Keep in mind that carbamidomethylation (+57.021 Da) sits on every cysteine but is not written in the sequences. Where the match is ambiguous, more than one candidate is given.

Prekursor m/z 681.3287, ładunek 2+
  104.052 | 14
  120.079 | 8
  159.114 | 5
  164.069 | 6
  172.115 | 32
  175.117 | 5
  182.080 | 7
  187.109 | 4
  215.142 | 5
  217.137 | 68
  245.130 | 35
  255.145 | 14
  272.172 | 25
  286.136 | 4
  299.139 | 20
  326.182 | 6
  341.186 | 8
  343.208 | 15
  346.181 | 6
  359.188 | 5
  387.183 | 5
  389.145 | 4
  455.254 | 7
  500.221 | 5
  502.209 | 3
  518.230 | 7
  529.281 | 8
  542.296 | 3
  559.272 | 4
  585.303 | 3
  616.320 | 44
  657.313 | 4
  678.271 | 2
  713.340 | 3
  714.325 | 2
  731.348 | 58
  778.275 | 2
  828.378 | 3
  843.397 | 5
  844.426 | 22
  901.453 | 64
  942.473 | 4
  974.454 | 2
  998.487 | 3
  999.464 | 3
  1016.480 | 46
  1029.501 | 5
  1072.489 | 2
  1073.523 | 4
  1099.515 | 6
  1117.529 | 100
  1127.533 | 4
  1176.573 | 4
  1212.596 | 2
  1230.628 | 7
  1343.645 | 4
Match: MLTDGIDSWAPR
How sure: 0.99
Mods: none; Elemental formula: C59H92N16O19S; Error: -1.2 ppm; Share of listed intensity explained: 78%; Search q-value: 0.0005; Protein: arginine--tRNA ligase (LOC101511299, A0A1S2Z0X6); Residues: 117-128; Taxon: Cicer arietinum; Neutral mass: 1360.643 Da
Matched peaks:
m/z 1117.529: y10
m/z 217.137: a2
m/z 901.453: y8
m/z 731.348: y6
m/z 1016.480: y9
m/z 616.320: y5
m/z 245.130: b2
m/z 272.172: y2
m/z 844.426: y7
m/z 343.208: y3
m/z 255.145: y2-NH3
m/z 104.052: immonium M
m/z 529.281: y4
m/z 1230.628: y11
m/z 518.230: b5
m/z 1099.515: y10-H2O
m/z 326.182: y3-NH3
m/z 346.181: b3
m/z 175.117: y1
m/z 500.221: b5-H2O
m/z 389.145: DSW internal
m/z 559.272: y10^2
m/z 713.340: y6-H2O
m/z 998.487: y9-H2O
m/z 999.464: y9-NH3
m/z 714.325: y6-NH3
m/z 1072.489: b10-H2O
m/z 1212.596: y11-H2O

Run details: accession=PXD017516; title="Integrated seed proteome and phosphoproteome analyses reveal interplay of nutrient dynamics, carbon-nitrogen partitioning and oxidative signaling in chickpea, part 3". Species of origin: Cicer arietinum. The sample: material: seed; extract: TiO2 phosphopeptide enrichment. The peptides result from digestion with trypsin. Run on TripleTOF 6600.